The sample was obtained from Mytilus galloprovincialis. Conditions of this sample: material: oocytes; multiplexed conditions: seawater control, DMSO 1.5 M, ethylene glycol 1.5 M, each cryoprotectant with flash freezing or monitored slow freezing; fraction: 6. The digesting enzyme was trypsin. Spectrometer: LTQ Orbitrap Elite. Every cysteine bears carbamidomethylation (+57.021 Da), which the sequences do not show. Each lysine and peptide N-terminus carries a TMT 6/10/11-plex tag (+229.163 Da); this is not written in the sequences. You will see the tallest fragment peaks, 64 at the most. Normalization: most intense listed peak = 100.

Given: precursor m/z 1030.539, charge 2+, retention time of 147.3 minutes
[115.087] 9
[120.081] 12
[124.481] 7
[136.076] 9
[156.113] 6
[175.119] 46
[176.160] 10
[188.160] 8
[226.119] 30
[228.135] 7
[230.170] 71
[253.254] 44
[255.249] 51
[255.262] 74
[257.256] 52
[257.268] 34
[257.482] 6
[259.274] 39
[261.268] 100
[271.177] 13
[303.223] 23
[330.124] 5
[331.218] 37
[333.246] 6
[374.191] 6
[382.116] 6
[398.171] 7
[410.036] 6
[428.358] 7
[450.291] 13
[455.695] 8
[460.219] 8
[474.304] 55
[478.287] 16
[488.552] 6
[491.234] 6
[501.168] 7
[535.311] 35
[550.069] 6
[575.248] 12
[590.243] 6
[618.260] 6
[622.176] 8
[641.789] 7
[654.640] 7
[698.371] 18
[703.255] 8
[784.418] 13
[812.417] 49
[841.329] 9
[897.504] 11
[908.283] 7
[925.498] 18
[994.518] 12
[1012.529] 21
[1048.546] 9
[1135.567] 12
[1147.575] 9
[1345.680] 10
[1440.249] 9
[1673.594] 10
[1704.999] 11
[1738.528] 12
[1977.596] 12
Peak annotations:
ion	m/z
y1	175.119
y4	474.304
y9	1048.546
y10	1135.567
b1	331.218
b2	478.287
b3	535.311
b4	698.371
b5	812.417
b6	925.498
b7	1012.529
y2-NH3	271.177
y12-NH3	1345.680
b7-H2O	994.518
a1	303.223
a2	450.291
a5	784.418
a6	897.504
internal SPQF	460.219
internal PQFSD	575.248
immonium F	120.081
immonium Y	136.076
tag ion	230.170
Call: TFGYNLSPQFSDSVIR
Reliability: very strong
PTMs: only the fixed ones; Matched intensity: 44%; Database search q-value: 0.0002; Protein match: Peflin (MGAL_10B015929, A0A8B6D0Y6); Location: 239-254